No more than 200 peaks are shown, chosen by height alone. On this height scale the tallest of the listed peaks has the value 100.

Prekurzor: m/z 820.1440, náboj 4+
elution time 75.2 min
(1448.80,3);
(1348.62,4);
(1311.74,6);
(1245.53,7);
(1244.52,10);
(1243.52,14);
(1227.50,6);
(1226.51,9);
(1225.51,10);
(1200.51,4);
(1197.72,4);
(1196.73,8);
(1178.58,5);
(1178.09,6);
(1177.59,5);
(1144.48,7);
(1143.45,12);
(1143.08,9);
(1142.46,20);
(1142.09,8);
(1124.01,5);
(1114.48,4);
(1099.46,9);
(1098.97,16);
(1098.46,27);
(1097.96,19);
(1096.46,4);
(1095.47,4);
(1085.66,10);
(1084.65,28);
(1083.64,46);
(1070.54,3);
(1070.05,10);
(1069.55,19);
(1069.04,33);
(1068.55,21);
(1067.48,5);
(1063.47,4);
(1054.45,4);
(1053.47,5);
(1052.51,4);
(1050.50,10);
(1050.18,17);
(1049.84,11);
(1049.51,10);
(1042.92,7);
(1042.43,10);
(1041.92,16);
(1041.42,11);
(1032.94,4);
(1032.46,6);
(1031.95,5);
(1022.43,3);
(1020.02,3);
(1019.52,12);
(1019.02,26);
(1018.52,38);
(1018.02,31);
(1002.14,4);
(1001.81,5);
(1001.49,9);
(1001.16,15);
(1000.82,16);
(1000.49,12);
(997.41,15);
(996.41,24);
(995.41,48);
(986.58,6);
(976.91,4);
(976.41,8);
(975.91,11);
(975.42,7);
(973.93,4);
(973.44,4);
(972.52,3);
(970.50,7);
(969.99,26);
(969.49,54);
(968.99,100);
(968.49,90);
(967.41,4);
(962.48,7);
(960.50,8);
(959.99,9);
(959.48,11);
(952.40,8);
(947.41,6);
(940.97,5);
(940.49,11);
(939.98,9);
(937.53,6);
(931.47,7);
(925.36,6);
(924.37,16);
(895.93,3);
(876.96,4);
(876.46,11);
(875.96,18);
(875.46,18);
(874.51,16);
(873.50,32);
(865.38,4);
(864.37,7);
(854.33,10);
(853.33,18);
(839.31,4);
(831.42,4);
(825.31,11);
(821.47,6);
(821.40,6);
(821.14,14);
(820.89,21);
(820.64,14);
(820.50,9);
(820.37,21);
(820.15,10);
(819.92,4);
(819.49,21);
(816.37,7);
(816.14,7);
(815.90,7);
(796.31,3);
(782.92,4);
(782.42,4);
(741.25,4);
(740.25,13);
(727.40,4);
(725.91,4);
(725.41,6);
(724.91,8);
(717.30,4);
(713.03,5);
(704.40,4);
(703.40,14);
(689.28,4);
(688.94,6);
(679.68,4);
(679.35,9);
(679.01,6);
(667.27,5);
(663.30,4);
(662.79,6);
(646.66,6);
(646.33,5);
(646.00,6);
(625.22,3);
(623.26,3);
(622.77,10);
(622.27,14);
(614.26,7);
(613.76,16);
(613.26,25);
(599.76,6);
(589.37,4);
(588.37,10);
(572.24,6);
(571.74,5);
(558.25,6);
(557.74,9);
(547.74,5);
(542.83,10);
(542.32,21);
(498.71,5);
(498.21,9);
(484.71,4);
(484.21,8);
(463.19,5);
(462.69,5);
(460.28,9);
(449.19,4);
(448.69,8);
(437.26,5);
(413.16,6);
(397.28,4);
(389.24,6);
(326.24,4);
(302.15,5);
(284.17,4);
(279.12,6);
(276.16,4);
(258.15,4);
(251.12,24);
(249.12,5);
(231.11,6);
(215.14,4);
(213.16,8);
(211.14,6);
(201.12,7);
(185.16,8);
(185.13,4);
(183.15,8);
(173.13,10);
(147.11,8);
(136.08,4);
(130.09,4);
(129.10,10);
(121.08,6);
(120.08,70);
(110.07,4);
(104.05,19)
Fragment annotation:
m/z 147.11: y1
m/z 276.16: y2
m/z 389.24: y3
m/z 460.28: y4
m/z 588.37: y5
m/z 703.40: y6
m/z 873.50: y8
m/z 437.26: y8 2+
m/z 986.58: y9
m/z 1083.64: y10
m/z 542.32: y10 2+
m/z 1196.73: y11
m/z 1311.74: y12
m/z 1448.80: y13
m/z 724.91: y13 2+
m/z 782.42: y14 2+
m/z 875.46: y16 2+
m/z 939.98: y17 2+
m/z 968.49: y18 2+
m/z 646.00: y18 3+
m/z 1018.02: y19 2+
m/z 679.01: y19 3+
m/z 1068.55: y20 2+
m/z 1142.09: y21 2+
m/z 1177.59: y22 2+
m/z 1000.49: y27 3+
m/z 1049.51: y28 3+
m/z 279.12: b2
m/z 825.31: b6
m/z 413.16: b6 2+
m/z 924.37: b7
m/z 462.69: b7 2+
m/z 995.41: b8
m/z 498.21: b8 2+
m/z 571.74: b9 2+
m/z 1243.52: b10
m/z 622.27: b10 2+
m/z 1041.42: b18 2+
m/z 1097.96: b19 2+
m/z 129.10: y1-H2O
m/z 130.09: y1-NH3
m/z 258.15: y2-H2O
m/z 931.47: y17-NH3 2+
m/z 959.48: y18-H2O 2+
m/z 1225.51: b10-H2O
m/z 613.26: b10-H2O 2+
m/z 662.79: b11-H2O 2+
m/z 251.12: a2
m/z 967.41: a8
m/z 815.90: precursor-NH3 4+
m/z 173.13: internal TV-CO
m/z 183.15: internal IP-CO
m/z 185.13: internal AL
m/z 201.12: internal TV
m/z 211.14: internal IP
m/z 231.11: internal FT-H2O
m/z 249.12: internal FT
m/z 104.05: immonium M
m/z 110.07: immonium H
m/z 120.08: immonium F
m/z 121.08: immonium F M+1
m/z 463.19: b7 2+ M+1
m/z 498.71: b8 2+ M+1
m/z 542.83: y10 2+ M+1
m/z 572.24: b9 2+ M+1
m/z 613.76: b10-H2O 2+ M+1
m/z 614.26: b10-H2O 2+ M+2
m/z 622.77: b10 2+ M+1
m/z 646.33: y18 3+ M+1
m/z 646.66: y18 3+ M+2
m/z 663.30: b11-H2O 2+ M+1
m/z 679.35: y19 3+ M+1
m/z 679.68: y19 3+ M+2
m/z 704.40: y6 M+1
m/z 725.41: y13 2+ M+1
m/z 725.91: y13 2+ M+2
m/z 782.92: y14 2+ M+1
m/z 816.14: precursor-NH3 4+ M+1
m/z 874.51: y8 M+1
m/z 875.96: y16 2+ M+1
m/z 876.46: y16 2+ M+2
m/z 876.96: y16 2+ M+3
m/z 959.99: y18-H2O 2+ M+1
m/z 960.50: y18-H2O 2+ M+2
m/z 968.99: y18 2+ M+1
m/z 969.49: y18 2+ M+2
m/z 969.99: y18 2+ M+3
m/z 996.41: b8 M+1
m/z 997.41: b8 M+2
m/z 1000.82: y27 3+ M+1
m/z 1001.16: y27 3+ M+2
m/z 1001.49: y27 3+ M+3
m/z 1018.52: y19 2+ M+1
m/z 1019.02: y19 2+ M+2
m/z 1041.92: b18 2+ M+1
m/z 1042.43: b18 2+ M+2
m/z 1042.92: b18 2+ M+3
m/z 1049.84: y28 3+ M+1
m/z 1050.18: y28 3+ M+2
m/z 1050.50: y28 3+ M+3
m/z 1069.04: y20 2+ M+1
m/z 1069.55: y20 2+ M+2
m/z 1070.05: y20 2+ M+3
m/z 1084.65: y10 M+1
m/z 1085.66: y10 M+2
m/z 1098.46: b19 2+ M+1
m/z 1098.97: b19 2+ M+2
m/z 1178.09: y22 2+ M+1
m/z 1226.51: b10-H2O M+1
m/z 1244.52: b10 M+1
m/z 1245.53: b10 M+2
Peptide matches: {"MFDC(cam)RDVAFTVGEGEDHDIPIGIDKALEK": 0.99}
Formula: C142H221N37O48S2
Error: +1.2 ppm
Matched intensity: 73%
Cleavages seen: 23 of 28
Observed mass: 3276.547 Da

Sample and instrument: This one is from Homo sapiens. Experimental condition: extract: whole proteome; method: triplex SILAC (light/medium/heavy), basic reversed-phase fractionation, Q Exactive; silac mix: light DMSO, medium lenalidomide 1 uM, heavy lenalidomide 10 uM; fraction: 06. The protease used was trypsin. The data were collected using HCD fragmentation.